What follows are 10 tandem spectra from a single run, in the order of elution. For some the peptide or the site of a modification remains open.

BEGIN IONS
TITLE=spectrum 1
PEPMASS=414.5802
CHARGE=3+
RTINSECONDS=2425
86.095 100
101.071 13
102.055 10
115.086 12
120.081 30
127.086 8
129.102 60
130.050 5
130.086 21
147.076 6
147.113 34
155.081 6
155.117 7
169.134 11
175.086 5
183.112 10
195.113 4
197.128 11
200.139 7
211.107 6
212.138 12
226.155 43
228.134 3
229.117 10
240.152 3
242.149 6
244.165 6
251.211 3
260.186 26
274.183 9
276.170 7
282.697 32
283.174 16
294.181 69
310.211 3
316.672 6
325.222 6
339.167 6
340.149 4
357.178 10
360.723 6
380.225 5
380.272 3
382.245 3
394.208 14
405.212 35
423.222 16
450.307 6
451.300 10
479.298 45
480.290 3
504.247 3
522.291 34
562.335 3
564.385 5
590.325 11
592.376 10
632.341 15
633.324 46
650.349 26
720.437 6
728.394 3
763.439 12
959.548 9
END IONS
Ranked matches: {"(+26)-AGKPVIQVEFK": "85%"}
Modified residues: an acetaldehyde adduct on the N-terminus
Error: +0.7 ppm
From protein: Heat shock protein 70 (SMACR_08900, A0A8S8ZGZ7)
Peak identities: Imm-L/I at 86.095; Imm-Q at 101.071; Imm-E at 102.055; Imm-F at 120.081; a2 at 127.086; y1-H2O at 129.102; y1-NH3 at 130.086; y1 at 147.113; b2 at 155.081; PV-CO internal at 169.134; PV internal at 197.128; QV-CO internal at 200.139; VE-H2O internal at 211.107; KP internal at 226.155; QV internal at 228.134; VE internal at 229.117; b5++ at 240.152; IQ internal at 242.149; y2-H2O at 276.170; b3 at 283.174; y2 at 294.181; PVI internal at 310.211; y5-H2O++ at 316.672; KPV internal at 325.222; QVE-H2O internal at 339.167; QVE internal at 357.178; b7++ at 360.723; b4 at 380.225; GKPV internal at 382.245; y3-H2O at 405.212; y3 at 423.222; a5 at 451.300; b5 at 479.298; QVEF internal at 504.247; y4 at 522.291; a6 at 564.385; b6 at 592.376; y5-H2O at 632.341; y5-NH3 at 633.324; y5 at 650.349; b7 at 720.437; y6 at 763.439; y8 at 959.548

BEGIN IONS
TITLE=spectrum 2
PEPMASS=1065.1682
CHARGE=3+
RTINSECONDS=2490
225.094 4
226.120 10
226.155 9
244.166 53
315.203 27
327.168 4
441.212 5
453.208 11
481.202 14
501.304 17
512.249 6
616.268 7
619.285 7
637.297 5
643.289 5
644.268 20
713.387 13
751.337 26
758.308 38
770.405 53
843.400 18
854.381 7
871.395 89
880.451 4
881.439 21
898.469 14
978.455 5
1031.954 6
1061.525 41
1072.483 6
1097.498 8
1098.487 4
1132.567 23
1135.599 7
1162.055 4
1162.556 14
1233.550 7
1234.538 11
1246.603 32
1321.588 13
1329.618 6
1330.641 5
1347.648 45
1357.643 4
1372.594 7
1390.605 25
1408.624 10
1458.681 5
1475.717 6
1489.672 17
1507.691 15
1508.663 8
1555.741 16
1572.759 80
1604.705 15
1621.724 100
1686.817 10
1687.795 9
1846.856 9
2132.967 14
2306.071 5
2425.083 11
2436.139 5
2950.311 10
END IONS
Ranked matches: {"IDN(deam)HYNIPEHSSVNPQTNAYQGPDSVAPK": "90%"}
Modified residues: deamidation on N3
Error: +2.5 ppm
From protein: Uncharacterized protein (SMACR_05340, A0A8S8ZSR6)
Peak identities: PQ internal at 226.120; y2-H2O at 226.155; y2 at 244.166; y3 at 315.203; PQT internal at 327.168; NPQT internal at 441.212; a4 at 453.208; b4 at 481.202; y5 at 501.304; PQTNA internal at 512.249; PEHSSV internal at 637.297; b5 at 644.268; y7 at 713.387; b6 at 758.308; y8 at 770.405; a7 at 843.400; b7-NH3 at 854.381; b7 at 871.395; y9-H2O at 880.451; y9-NH3 at 881.439; y9 at 898.469; y10 at 1061.525; b9 at 1097.498; y11 at 1132.567; y22++ at 1162.055; b10 at 1234.538; y12 at 1246.603; b11 at 1321.588; y13-H2O at 1329.618; y13-NH3 at 1330.641; y13 at 1347.648; b25++ at 1390.605; b12 at 1408.624; y14-NH3 at 1458.681; y14 at 1475.717; b13-H2O at 1489.672; b13 at 1507.691; y15-NH3 at 1555.741; y15 at 1572.759; b14-NH3 at 1604.705; b14 at 1621.724; y16 at 1686.817; b16 at 1846.856; b19 at 2132.967; y22-NH3 at 2306.071; y23 at 2436.139; b27 at 2950.311

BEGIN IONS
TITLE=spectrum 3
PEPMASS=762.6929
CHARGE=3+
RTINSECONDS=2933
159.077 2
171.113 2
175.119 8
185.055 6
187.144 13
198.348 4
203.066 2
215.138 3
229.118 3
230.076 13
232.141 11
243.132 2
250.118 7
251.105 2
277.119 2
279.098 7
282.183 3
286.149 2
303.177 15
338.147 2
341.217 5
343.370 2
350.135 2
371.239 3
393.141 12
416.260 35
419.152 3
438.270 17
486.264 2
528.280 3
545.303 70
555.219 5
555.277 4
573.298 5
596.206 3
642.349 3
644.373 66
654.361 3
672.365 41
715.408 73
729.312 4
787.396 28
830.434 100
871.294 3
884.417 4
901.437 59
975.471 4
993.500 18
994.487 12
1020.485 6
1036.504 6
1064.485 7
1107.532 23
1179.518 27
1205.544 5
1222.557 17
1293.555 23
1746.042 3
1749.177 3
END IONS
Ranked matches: {"TLRDSVN(deam)NYDNYDAVELAGR": "90%", "TLRDSVNN(deam)YDNYDAVELAGR": "5%"}
The site of the modification is ambiguous.
Modified residues: deamidation on N7
Error: +0.4 ppm
From protein: Clathrin heavy chain (SMACR_05963, A0A8S8ZQY1)
Peak identities for the first candidate: AV internal at 171.113; y1 at 175.119; DS-H2O internal at 185.055; a2 at 187.144; DS internal at 203.066; b2 at 215.138; VE internal at 229.118; N(deam)N internal at 230.076; y2 at 232.141; EL internal at 243.132; YD internal at 279.098; y3-NH3 at 286.149; y3 at 303.177; YDA internal at 350.135; b3 at 371.239; N(deam)NY internal at 393.141; y4 at 416.260; b4 at 486.264; y5-NH3 at 528.280; y5 at 545.303; b5 at 573.298; y6 at 644.373; b6-H2O at 654.361; b6 at 672.365; y7 at 715.408; b7 at 787.396; y8 at 830.434; b8-NH3 at 884.417; b8 at 901.437; y9-H2O at 975.471; y9 at 993.500; a9 at 1036.504; b9 at 1064.485; y10 at 1107.532; b10 at 1179.518; y11-NH3 at 1205.544; y11 at 1222.557; b11 at 1293.555

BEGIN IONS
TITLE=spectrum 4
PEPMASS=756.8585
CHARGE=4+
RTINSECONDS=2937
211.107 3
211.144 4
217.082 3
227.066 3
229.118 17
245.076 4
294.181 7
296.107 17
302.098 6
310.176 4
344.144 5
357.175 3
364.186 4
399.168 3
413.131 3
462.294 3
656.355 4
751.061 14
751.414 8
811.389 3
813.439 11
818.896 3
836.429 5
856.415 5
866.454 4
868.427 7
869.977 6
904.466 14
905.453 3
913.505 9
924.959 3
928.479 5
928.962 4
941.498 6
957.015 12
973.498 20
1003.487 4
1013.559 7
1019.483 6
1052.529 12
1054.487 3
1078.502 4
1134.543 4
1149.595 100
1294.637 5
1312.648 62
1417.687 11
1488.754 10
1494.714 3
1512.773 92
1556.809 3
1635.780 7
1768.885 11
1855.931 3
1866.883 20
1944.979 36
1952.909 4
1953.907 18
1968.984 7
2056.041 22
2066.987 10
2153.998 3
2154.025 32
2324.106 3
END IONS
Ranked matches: {"EVVEDEGISLSPDS(ph)PKKTEPTEDLTTK": "80%"}
Peak identities: b2-H2O at 211.107; b2 at 229.118; DEG internal at 302.098; b3-H2O at 310.176; VED internal at 344.144; y4 at 462.294; y14-H2O++ at 818.896; y15-H3PO4++ at 836.429; y8 at 904.466; y17-H3PO4++ at 928.479; y10 at 1134.543; y14-H3PO4 at 1556.809; y16-H3PO4 at 1768.885; y17-H3PO4 at 1855.931; y16 at 1866.883; y17 at 1953.907; y18-H3PO4 at 1968.984; y19-H3PO4 at 2056.041; y18 at 2066.987; y19 at 2154.025; y21 at 2324.106

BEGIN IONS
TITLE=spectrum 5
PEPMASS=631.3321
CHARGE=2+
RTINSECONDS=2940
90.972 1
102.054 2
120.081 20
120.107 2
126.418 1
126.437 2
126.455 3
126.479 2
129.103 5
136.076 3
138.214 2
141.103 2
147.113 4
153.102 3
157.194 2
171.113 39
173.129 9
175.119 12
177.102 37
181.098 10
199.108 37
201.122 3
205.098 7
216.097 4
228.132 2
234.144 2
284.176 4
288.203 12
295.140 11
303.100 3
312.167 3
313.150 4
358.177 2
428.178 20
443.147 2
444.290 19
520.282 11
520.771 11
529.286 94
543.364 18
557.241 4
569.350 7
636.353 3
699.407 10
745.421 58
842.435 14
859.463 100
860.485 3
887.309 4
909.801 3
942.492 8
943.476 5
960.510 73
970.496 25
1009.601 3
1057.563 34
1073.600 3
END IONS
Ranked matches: {"GFPTNN(deam)SVGVLR": "95%"}
Modified residues: deamidation on N6
Error: +2.7 ppm
From protein: Coatomer subunit delta (SMACR_01924, A0A8S8ZHH7)
Peak identities: Imm-F at 120.081; PT-CO internal at 171.113; y1 at 175.119; a2 at 177.102; PT-H2O internal at 181.098; PT internal at 199.108; b2 at 205.098; TN internal at 216.097; y2 at 288.203; PTN-H2O internal at 295.140; PTN internal at 313.150; PTNN(deam) internal at 428.178; y4 at 444.290; y10-H2O++ at 520.282; y10-NH3++ at 520.771; y10++ at 529.286; y5 at 543.364; y7 at 745.421; y8-NH3 at 842.435; y8 at 859.463; y9-H2O at 942.492; y9 at 960.510; y10 at 1057.563

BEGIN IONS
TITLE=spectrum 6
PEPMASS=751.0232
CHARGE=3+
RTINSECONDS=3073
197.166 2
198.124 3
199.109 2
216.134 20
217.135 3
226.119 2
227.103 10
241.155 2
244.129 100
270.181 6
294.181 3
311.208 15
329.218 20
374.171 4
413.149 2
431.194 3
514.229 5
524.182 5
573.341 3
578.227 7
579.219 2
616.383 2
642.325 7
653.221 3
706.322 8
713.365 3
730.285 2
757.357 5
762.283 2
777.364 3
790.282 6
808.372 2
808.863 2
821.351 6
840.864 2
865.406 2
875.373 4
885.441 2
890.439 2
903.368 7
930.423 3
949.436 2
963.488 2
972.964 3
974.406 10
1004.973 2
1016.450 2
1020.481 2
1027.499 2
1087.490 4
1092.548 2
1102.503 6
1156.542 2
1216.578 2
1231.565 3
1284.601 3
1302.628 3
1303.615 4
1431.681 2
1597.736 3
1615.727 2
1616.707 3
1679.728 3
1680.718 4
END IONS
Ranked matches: {"SKLPFC(triox)QEHLAKPFEGM(ox)PQ": "35%"}
Peak identities: b2-H2O at 198.124; b2-NH3 at 199.109; b2 at 216.134; y2-H2O at 226.119; y2-NH3 at 227.103; y2 at 244.129; b3-H2O at 311.208; b3 at 329.218; PFE internal at 374.171; PFEG internal at 431.194; PFC(triox)Q internal at 524.182; b5 at 573.341; PFEGM(ox) internal at 578.227; PFC(triox)QE internal at 653.221; b6-H2O at 706.322; y7-CH4SO at 757.357; PFC(triox)QEH internal at 790.282; y7 at 821.351; y8-CH4SO at 885.441; y8 at 949.436; y9 at 1020.481; b11-H2O at 1284.601; b11 at 1302.628

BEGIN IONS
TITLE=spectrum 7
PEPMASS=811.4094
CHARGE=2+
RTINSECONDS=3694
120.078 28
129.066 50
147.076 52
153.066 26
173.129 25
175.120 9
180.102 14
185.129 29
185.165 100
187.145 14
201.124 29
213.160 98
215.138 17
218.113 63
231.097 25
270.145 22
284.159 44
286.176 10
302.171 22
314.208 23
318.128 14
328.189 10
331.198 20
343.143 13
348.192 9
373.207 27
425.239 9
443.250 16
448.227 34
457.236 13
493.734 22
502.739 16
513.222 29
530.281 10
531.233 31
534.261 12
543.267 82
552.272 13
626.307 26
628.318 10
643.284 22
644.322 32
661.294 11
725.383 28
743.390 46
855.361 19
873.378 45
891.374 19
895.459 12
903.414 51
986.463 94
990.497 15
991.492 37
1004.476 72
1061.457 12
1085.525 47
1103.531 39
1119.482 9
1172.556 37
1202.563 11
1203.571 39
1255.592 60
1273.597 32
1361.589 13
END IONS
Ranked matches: {"LVTESGGVC(cam)TVSTLAGA": "99%"}
Modified residues: carbamidomethylation on C9
Error: +0.8 ppm
From protein: tRNA-binding domain-containing protein (SMACR_01042, A0A8S8ZTN3)
Cleavage: one end was not made by the enzyme
Peak identities: y2-H2O at 129.066; y2 at 147.076; VT-CO internal at 173.129; LA internal at 185.129; a2 at 185.165; TL-CO internal at 187.145; VT internal at 201.124; b2 at 213.160; TL internal at 215.138; y3 at 218.113; TE internal at 231.097; STL-H2O internal at 284.159; TLA internal at 286.176; STL internal at 302.171; b3 at 314.208; TES internal at 318.128; y4 at 331.198; STLA internal at 373.207; b4-H2O at 425.239; b4 at 443.250; b5 at 530.281; b7-H2O at 626.307; b7 at 644.322; b8-H2O at 725.383; b8 at 743.390; b9 at 903.414; b10-H2O at 986.463; b10 at 1004.476; b11-H2O at 1085.525; b11 at 1103.531; b12-H2O at 1172.556; b13-H2O at 1273.597

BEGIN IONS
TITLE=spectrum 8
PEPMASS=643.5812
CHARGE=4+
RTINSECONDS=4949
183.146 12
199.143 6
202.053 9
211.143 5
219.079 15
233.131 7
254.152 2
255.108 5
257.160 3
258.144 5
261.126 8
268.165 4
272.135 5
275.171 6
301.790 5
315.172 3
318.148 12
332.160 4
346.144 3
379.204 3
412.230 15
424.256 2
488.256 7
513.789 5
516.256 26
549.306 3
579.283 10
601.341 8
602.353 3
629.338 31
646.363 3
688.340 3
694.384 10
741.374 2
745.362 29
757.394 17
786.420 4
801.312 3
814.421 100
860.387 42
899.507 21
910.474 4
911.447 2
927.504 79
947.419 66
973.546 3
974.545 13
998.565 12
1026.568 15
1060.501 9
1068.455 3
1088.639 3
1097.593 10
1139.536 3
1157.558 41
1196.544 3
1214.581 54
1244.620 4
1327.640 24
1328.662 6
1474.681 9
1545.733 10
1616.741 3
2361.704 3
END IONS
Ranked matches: {"DRPFLQGLVAM(ox)LGPLSN(deam)GFEHQK": "99%"}
Modified residues: oxidation on M11 and deamidation on N17
Error: +0.2 ppm
From protein: Uncharacterized protein (SMACR_02451, A0A8S8ZND1)
Peak identities: PL internal at 211.143; AM(ox) internal at 219.079; M(ox)L-CO internal at 233.131; b2-NH3 at 255.108; y2-H2O at 257.160; y2-NH3 at 258.144; M(ox)L internal at 261.126; LGP internal at 268.165; b2 at 272.135; y2 at 275.171; b5++ at 315.172; VAM(ox) internal at 318.148; AM(ox)L internal at 332.160; b6++ at 379.204; y3 at 412.230; b9++ at 513.789; b4 at 516.256; b10++ at 549.306; y10++ at 579.283; a5 at 601.341; b5 at 629.338; y5 at 688.340; y6 at 745.362; b6 at 757.394; a7 at 786.420; b7 at 814.421; y7 at 860.387; a8 at 899.507; b8-NH3 at 910.474; b8 at 927.504; y8 at 947.419; b9 at 1026.568; y9 at 1060.501; b10 at 1097.593; y10-H2O at 1139.536; y10 at 1157.558; y11 at 1214.581; y13 at 1474.681; y14 at 1545.733

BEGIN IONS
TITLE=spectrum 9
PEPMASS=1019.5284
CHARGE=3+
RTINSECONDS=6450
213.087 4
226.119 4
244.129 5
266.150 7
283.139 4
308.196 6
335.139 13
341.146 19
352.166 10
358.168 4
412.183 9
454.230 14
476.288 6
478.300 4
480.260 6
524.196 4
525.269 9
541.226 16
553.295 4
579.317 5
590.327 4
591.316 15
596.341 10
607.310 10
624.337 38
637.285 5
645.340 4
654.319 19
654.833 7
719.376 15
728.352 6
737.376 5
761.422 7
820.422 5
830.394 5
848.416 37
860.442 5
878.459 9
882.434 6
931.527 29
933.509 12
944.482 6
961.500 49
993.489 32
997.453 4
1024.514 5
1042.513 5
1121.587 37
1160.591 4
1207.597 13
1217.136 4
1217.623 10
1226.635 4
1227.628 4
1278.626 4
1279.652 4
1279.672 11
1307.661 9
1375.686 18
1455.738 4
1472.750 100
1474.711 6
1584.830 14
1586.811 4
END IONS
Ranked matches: {"VAPDQLPPLPANEELPPAPIDSSIDKWF": "90%"}
Modified residues: none
Error: +3.0 ppm
From protein: Inorganic pyrophosphatase (SMACR_00229, A0A8S9A903)
Cleavage: one end was not made by the enzyme
Peak identities: PPA internal at 266.150; PAN internal at 283.139; LPP internal at 308.196; PDQ internal at 341.146; y2 at 352.166; APDQ internal at 412.183; PDQL internal at 454.230; PPLPA internal at 476.288; y3 at 480.260; PANEE internal at 541.226; PPLPAN internal at 590.327; PPAPID internal at 591.316; a6 at 596.341; b6-NH3 at 607.310; b6 at 624.337; y13-NH3++ at 728.352; y7 at 882.434; b9 at 931.527; y8 at 997.453; y10 at 1207.597; y22++ at 1217.136; y11 at 1278.626; y12 at 1375.686; y13 at 1472.750; b15 at 1584.830

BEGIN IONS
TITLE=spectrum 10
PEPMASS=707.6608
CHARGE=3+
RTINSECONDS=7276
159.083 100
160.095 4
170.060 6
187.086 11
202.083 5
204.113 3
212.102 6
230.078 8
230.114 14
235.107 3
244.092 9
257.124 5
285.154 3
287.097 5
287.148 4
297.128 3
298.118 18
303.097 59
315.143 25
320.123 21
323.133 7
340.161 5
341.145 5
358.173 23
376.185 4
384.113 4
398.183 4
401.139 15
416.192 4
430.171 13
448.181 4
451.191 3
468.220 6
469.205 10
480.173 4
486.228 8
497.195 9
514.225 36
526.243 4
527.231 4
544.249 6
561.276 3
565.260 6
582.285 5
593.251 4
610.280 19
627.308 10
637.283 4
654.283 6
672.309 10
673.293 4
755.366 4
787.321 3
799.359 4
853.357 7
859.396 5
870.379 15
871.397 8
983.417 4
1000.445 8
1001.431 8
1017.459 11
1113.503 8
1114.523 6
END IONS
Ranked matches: {"NDGNLLQDFIWQTQQWD": "99%"}
Modified residues: none
Error: +0.3 ppm
From protein: DNA ligase (SMACR_00082, A0A8S8ZKB7)
Cleavage: one end was not made by the enzyme
Peak identities: a2 at 202.083; b2 at 230.078; GNL internal at 285.154; b3 at 287.097; y2 at 320.123; QTQ-H2O internal at 340.161; QTQ internal at 358.173; DFI internal at 376.185; b4-NH3 at 384.113; WQT-H2O internal at 398.183; b4 at 401.139; WQT internal at 416.192; y3-H2O at 430.171; y3 at 448.181; a5 at 486.228; b5-NH3 at 497.195; b5 at 514.225; WQTQ internal at 544.249; b6-NH3 at 610.280; b6 at 627.308; b7 at 755.366; b8-NH3 at 853.357; b9-NH3 at 1000.445; b9 at 1017.459

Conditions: Taxonomy: Sordaria macrospora. Sample details: strain: R19027 (wild type); genotype: wild type; genome: PRJNA391581; material: mycelium; time: 7 days; medium: BMM liquid medium; method: trypsin digestion, pH 8. The sample was digested using trypsin.